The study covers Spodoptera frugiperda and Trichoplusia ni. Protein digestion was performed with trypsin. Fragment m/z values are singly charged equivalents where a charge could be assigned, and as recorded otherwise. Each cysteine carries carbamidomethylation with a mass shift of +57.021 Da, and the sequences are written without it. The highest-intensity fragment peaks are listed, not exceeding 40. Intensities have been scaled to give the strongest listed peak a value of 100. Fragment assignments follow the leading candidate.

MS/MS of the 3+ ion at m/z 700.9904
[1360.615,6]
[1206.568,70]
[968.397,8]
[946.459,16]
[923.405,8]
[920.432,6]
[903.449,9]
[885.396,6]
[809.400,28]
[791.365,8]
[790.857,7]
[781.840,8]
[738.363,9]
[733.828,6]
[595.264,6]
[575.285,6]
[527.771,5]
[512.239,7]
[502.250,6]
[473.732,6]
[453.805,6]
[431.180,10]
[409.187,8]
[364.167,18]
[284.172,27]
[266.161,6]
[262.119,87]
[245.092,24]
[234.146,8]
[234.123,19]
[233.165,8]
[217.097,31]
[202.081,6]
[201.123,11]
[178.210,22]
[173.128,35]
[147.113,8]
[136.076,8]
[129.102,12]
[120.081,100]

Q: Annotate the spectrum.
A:
  147.113 y1 +K
  284.172 y2 +H
  575.285 y4 +YQ
  738.363 y5 +Y
  809.400 y6 +A
  946.459 y7 +H
  473.732 y7^2
  1206.568 y9 +PY
  920.432 y15^2
  262.119 b2 +FN
  409.187 b3 +F
  129.102 y1-18
  266.161 y2-18
  1360.615 y11-18
  781.840 y13-17^2
  245.092 b2-17
  234.123 a2
  202.081 internal NS
  120.081 F immonium
  136.076 Y immonium

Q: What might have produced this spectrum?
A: FNFLNSGDPYHAYYQHK 99%

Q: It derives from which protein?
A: SFRICE_002514 (SFRICE_002514, A0A2H1VZX9, Spodoptera frugiperda), residues 176 to 192 (shared; other genes: 2).

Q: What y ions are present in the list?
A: y1, y2, y4, y5, y6, y7, y9 and y15.

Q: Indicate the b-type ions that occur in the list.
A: b2 and b3.

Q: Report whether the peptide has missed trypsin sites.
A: Missed sites: 0.